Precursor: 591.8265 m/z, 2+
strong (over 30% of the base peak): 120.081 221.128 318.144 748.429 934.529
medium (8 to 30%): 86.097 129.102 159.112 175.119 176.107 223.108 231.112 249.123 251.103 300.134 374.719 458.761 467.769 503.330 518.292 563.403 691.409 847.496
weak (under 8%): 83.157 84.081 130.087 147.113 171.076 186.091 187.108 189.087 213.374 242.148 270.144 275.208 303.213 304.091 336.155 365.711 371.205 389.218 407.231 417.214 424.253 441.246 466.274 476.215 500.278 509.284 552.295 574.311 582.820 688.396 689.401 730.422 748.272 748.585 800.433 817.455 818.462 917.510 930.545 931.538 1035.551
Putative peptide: FTSVGTSSIKR (prob. 0.99)
Theoretical neutral mass: 1181.6404 Da
Precursor error: -1.7 ppm
Matched intensity: 72%
Backbone bonds with an ion: 8 of 10
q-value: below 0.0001
Explained peaks:
y7: 748.429
y9: 934.529
a2: 221.128
b3-H2O: 318.144
imm. F: 120.081
y9++: 467.769
b2: 249.123
y8: 847.496
internal SV-CO: 159.112
y1: 175.119
y6: 691.409
b2-H2O: 231.112
y10++: 518.292
y9-H2O++: 458.761
imm. L/I: 86.097
y7++: 374.719
y4: 503.330
prec-H2O++: 582.820
y8++: 424.253
b4-H2O: 417.214
b3: 336.155
imm. K-NH3: 84.081
y7-H2O: 730.422
y9-NH3: 917.510
y2: 303.213
y10-H2O++: 509.284
y7-H2O++: 365.711
internal SV: 187.108
internal TS-H2O: 171.076
internal TS: 189.087

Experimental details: The sample was sourced from Maribacter sp. MAR_2009_72. Conditions of this sample: strain: MAR_2009_72 (DSM 29384); material: cells; medium: HaHa_100V with 0.3 g/L casamino acids; treatment: galactose; dose: 2 g/L; time: harvest at OD600 0.25. Enzyme: trypsin. Recorded with HCD fragmentation (instrument: Q Exactive HF).